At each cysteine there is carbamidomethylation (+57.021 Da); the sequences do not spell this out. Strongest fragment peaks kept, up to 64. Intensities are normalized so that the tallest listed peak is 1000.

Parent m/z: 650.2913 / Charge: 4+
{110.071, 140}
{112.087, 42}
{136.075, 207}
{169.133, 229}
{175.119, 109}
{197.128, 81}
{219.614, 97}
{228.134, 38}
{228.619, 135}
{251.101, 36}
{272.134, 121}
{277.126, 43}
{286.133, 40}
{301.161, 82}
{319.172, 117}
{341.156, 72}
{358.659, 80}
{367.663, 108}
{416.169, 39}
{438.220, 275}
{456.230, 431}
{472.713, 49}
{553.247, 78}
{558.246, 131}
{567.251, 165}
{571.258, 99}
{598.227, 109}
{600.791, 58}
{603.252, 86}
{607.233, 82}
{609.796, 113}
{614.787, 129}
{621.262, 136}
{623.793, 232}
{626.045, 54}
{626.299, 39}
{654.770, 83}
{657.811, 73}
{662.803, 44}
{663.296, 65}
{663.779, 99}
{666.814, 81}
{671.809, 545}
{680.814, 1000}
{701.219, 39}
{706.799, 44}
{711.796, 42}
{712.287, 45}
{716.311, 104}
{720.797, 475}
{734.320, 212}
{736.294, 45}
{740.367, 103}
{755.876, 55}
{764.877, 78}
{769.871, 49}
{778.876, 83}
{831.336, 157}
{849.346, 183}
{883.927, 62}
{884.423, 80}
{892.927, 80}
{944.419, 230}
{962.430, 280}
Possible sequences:
1. RDSFDDRGPS[+79.9663]LNPVLDYDHGSR (prob. 75%)
2. RDS[+79.9663]FDDRGPSLNPVLDYDHGSR (prob. 25%)
Too few site-determining ions to place the modification firmly.
Protein's organism: Homo sapiens
Fragment ions for the leading candidate: 110.071 H immonium | 112.087 R-NH3 immonium | 136.075 Y immonium | 169.133 int(PV-CO) | 175.119 y1 | 197.128 int(PV) | 219.614 y4-H2O^2 | 228.134 int(LN) | 228.619 y4^2 | 272.134 b2 | 277.126 y5-H2O^2 | 286.133 y5^2 | 301.161 y3-H2O | 319.172 y3 | 341.156 b3-H2O | 358.659 y6-H2O^2 | 367.663 y6^2 | 416.169 y7-H2O^2 | 438.220 y4-H2O | 456.230 y4 | 472.713 y8-H2O^2 | 553.247 y5-H2O | 558.246 b10-H3PO4^2 | 571.258 y5 | 598.227 b10-H2O^2 | 603.252 b5-H2O | 607.233 b10^2 | 614.787 b11-H3PO4^2 | 621.262 b5 | 654.770 b11-H2O^2 | 663.779 b11^2 | 671.809 b12-H3PO4^2 | 711.796 b12-H2O^2 | 712.287 b12-NH3^2 | 716.311 y6-H2O | 720.797 b12^2 | 734.320 y6 | 736.294 b6 | 769.871 b14-H3PO4^2 | 831.336 y7-H2O | 849.346 y7 | 883.927 b16-H3PO4^2 | 884.423 b16-H3PO4^2 13C | 944.419 y8-H2O | 962.430 y8

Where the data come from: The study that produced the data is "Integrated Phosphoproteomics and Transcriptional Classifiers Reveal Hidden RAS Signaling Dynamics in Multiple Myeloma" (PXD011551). Origin (species): Homo sapiens. Experimental condition: health: multiple myeloma; strain: AMO-1; extract: phosphopeptide enrichment (Fe3+-IMAC). The protease here was trypsin. Spectra from Q Exactive Plus, fragmentation method HCD.